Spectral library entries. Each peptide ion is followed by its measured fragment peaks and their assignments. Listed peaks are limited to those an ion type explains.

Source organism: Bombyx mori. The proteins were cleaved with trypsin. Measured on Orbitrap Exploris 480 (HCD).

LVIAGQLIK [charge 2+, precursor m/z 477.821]
101.071 <12> [Q immonium]
129.102 <47> [y1-H2O+]
130.087 <27> [y1-NH3+]
147.113 <62> [y1+]
185.165 <100> [a2+]
213.160 <40> [b2+]
257.126 <13> [int. AGQ]
260.197 <29> [y2+]
299.172 <10> [int. GQL]
370.210 <29> [int. IAGQ]
373.283 <7> [y3+]
558.363 <20> [y5+]
629.400 <42> [y6+]
742.485 <65> [y7+]
841.557 <6> [y8+]
Match probability: 0.99

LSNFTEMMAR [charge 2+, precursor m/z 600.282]
158.093 <9> [y1-NH3+]
173.129 <100> [a2+]
175.119 <73> [y1+]
183.113 <21> [b2-H2O+]
201.124 <63> [b2+]
508.237 <6> [y4+]
637.283 <11> [y5+]
738.329 <17> [y6+]
885.395 <6> [y7+]
Match probability: 0.99

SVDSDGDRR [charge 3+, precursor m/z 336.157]
112.087 <12> [R-NH3 immonium]
159.113 <100> [a2+]
166.114 <48> [y2++]
175.120 <19> [y1+]
187.108 <10> [b2+]
252.138 <53> [y4++]
353.168 <31> [y6++]
401.678 <5> [y7-H2O++]
410.682 <56> [y7++]
460.217 <5> [y8++]
486.246 <8> [y4-NH3+]
601.272 <7> [y5-NH3+]
Match probability: 0.99